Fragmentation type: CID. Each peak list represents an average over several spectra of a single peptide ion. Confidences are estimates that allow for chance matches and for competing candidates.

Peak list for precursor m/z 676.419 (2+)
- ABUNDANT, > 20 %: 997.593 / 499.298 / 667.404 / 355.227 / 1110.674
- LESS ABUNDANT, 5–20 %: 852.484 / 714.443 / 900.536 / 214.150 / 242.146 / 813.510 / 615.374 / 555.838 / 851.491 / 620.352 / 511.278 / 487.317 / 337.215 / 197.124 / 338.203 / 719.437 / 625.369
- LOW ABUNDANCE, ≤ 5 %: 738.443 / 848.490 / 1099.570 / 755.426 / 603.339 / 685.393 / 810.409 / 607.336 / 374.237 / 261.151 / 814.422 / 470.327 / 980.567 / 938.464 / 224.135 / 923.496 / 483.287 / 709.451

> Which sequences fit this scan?
1. QLLPSVVQLLNK (secure)

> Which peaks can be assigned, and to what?
| m/z | ion |
|---|---|
| 214.15 | a2 |
| 224.14 | b2-H2O |
| 242.15 | b2 |
| 261.15 | y2 |
| 337.22 | b3-H2O |
| 338.20 | b3-NH3 |
| 355.23 | b3 |
| 374.24 | y3 |
| 487.32 | y4 |
| 499.30 | y9 2+ |
| 511.28 | int PSVVQ |
| 555.84 | y10 2+ |
| 615.37 | y5 |
| 667.40 | p-H2O 2+ |
| 714.44 | y6 |
| 719.44 | b7-H2O |
| 813.51 | y7 |
| 900.54 | y8 |
| 980.57 | y9-NH3 |
| 997.59 | y9 |
| 1110.67 | y10 |

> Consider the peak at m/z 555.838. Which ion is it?
Ion: y10 2+. m/z: 555.838. Corresponds to the last 10 residues (LPSVVQLLNK), charge 2+.

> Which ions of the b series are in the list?
b2 and b3.